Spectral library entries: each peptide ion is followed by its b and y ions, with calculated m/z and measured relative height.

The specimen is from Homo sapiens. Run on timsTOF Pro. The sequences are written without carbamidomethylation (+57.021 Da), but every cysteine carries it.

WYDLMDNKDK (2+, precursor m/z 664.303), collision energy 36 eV
- 1141.519 (70.17) (y9)
- 978.456 (43.29) (y8)
- 863.429 (55.96) (y7)
- 750.345 (41.04) (y6)
- 619.305 (47.02) (y5)
- 504.278 (58.20) (y4)
- 465.177 (100.00) (b3)
- 390.235 (67.19) (y3)

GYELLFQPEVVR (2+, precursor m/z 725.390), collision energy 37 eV
- 1229.689 (7.12) (y10)
- 1176.594 (2.85) (b10)
- 1100.646 (20.47) (y9)
- 987.562 (59.03) (y8)
- 948.483 (1.70) (b8)
- 874.478 (100.00) (y7)
- 851.430 (6.37) (b7)
- 727.410 (45.36) (y6)
- 723.371 (7.12) (b6)
- 599.351 (32.96) (y5)
- 576.303 (9.49) (b5)
- 502.298 (9.42) (y4)
- 463.219 (13.76) (b4)
- 373.256 (15.26) (y3)
- 350.135 (35.40) (b3)
- 274.187 (6.98) (y2)
- 221.092 (7.66) (b2)

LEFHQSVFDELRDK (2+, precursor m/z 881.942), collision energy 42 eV
- 1103.516 (42.36) (b9)
- 1021.531 (87.06) (y8)
- 922.463 (65.87) (y7)
- 775.394 (100.00) (y6)
- 531.325 (57.67) (y4)